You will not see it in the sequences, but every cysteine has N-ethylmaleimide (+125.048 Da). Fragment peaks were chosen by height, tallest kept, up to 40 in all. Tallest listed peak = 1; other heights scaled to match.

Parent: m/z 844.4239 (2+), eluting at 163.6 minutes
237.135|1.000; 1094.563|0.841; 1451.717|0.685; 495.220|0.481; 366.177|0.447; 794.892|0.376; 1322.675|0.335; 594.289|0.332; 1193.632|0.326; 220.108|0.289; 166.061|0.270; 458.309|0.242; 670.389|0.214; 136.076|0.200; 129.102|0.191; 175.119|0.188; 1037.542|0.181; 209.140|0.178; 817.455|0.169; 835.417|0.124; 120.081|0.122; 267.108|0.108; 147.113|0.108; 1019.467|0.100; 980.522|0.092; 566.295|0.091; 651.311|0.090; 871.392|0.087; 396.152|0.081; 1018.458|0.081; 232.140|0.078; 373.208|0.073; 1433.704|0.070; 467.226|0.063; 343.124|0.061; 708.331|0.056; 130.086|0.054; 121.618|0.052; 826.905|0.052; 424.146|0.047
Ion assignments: 175.119 -> y1 +R | 232.140 -> y2 +G | 458.309 -> y4 +LL | 670.389 -> y6 +PD | 817.455 -> y7 +F | 980.522 -> y8 +Y | 1037.542 -> y9 +G | 1094.563 -> y10 +G | 1193.632 -> y11 +V | 1322.675 -> y12 +E | 1451.717 -> y13 +E | 794.892 -> y14++ +H | 237.135 -> b2 +VH | 366.177 -> b3 +E | 495.220 -> b4 +E | 594.289 -> b5 +V | 651.311 -> b6 +G | 708.331 -> b7 +G | 871.392 -> b8 +Y | 1018.458 -> b9 +F | 1433.704 -> y13-H2O | 209.140 -> a2 | 467.226 -> a4 | 566.295 -> a5 | 835.417 -> parent-H2O++ | 267.108 -> internal HE | 396.152 -> internal HEE | 120.081 -> immonium F | 136.076 -> immonium Y | 1019.467 -> b9 M+1
Ranked matches:
* VHEEVGGYFPDLLGR	0.99
PTMs: none; Formula: C77H114N20O23; Calculated monoisotopic mass: 1686.8366 Da; Matched intensity: 86%; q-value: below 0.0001; Protein match: Uncharacterized protein, isoform B (Dmel\CG10600, B7YZX6); Position in protein: 663-677; Taxon: Drosophila melanogaster; Residues whose order the peaks leave open: P10-D11

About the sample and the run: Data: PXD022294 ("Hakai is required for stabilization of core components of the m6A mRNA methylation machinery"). The origin of the sample is Drosophila melanogaster. The sample: strain: S2R+; material: cells; genotype: control knockdown (lacZ dsRNA). Enzyme used for proteolysis: trypsin. Instrument = Q Exactive Plus; fragmentation = HCD.